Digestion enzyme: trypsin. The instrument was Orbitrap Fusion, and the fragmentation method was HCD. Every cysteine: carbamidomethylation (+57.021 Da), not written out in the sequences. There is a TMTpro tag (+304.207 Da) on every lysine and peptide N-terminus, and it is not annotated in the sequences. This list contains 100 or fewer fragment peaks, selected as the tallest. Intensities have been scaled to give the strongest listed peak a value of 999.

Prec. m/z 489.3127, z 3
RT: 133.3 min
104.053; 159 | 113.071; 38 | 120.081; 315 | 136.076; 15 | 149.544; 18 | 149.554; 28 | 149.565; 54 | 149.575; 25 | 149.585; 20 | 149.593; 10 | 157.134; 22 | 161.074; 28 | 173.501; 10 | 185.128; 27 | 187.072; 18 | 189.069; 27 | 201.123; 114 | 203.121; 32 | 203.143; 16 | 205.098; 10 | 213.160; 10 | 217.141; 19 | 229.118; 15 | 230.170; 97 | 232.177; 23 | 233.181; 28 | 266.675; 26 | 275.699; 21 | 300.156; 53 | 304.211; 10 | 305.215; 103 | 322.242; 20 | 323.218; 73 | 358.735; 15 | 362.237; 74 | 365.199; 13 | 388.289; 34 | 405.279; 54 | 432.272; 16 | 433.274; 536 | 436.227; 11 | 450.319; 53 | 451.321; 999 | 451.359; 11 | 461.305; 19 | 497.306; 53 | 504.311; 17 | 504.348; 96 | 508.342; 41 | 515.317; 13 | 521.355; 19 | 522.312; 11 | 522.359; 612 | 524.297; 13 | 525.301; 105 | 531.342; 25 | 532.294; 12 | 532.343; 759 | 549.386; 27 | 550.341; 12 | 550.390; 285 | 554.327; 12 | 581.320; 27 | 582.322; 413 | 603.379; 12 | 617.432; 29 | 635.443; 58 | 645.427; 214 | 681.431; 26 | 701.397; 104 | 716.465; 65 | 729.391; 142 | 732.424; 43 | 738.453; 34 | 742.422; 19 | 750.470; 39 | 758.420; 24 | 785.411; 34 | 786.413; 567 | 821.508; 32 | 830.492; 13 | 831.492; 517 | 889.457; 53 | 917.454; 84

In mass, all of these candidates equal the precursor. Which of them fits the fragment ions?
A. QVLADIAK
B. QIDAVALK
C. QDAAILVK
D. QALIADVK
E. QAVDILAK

A (QVLADIAK). The b and y ion matches total 10 for A, 5 for B, 4 for C, 5 for D and 8 for E.

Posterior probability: 0.99
Fragment ions:
- int. LA-CO, 157.134
- int. LA, 185.128
- int. AD, 187.072
- int. DI-CO, 201.123
- int. VL, 213.160
- int. DI, 229.118
- int. LAD, 300.156
- whole tag, 305.215
- a1, 405.279
- b1, 433.274
- y1, 451.321
- a2, 504.348
- b2-NH3, 515.317
- y2, 522.359
- b2, 532.343
- a3, 617.432
- y3, 635.443
- b3, 645.427
- b4, 716.465
- y4, 750.470
- y5, 821.508
- b5, 831.492
Probably co-isolated: GYGFGMVK, charge 3, m/z 489.62; its peaks: b2 525.301, y2 550.390, b3 582.322, y3 681.431, b4 729.391, y4 738.453, b5 786.413, b6 917.454